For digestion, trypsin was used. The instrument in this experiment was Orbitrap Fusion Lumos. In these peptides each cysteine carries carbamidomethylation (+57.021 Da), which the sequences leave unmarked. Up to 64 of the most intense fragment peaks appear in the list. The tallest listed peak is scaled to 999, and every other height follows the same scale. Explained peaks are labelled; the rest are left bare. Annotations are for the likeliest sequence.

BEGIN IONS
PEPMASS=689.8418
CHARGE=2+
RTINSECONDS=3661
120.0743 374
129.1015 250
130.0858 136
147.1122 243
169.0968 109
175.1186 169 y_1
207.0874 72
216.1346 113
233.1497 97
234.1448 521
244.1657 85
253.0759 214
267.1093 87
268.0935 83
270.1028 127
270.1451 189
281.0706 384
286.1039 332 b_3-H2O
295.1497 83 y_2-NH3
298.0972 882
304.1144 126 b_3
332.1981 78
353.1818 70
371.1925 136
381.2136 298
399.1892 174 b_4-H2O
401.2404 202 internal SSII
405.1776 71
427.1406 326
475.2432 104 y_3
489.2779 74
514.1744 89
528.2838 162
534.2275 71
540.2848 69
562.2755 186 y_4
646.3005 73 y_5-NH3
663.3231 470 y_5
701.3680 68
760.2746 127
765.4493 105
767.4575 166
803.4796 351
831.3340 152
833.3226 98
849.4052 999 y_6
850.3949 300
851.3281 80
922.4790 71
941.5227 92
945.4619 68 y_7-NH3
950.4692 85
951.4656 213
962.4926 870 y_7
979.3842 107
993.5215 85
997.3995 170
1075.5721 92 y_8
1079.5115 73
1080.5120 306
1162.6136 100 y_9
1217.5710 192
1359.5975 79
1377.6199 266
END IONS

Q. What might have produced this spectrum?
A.
  ESSIIWTSYHR, confident, 99%
Likely interfering peptide: CHESYTAFFSK, 2+, precursor 688.80. Ions: y_1 147.1122, y_2 234.1448, b_2 298.0972, y_3 381.2136, b_3 427.1406, b_4 514.1744, y_4 528.2838, y_8 950.4692, y_9 1079.5115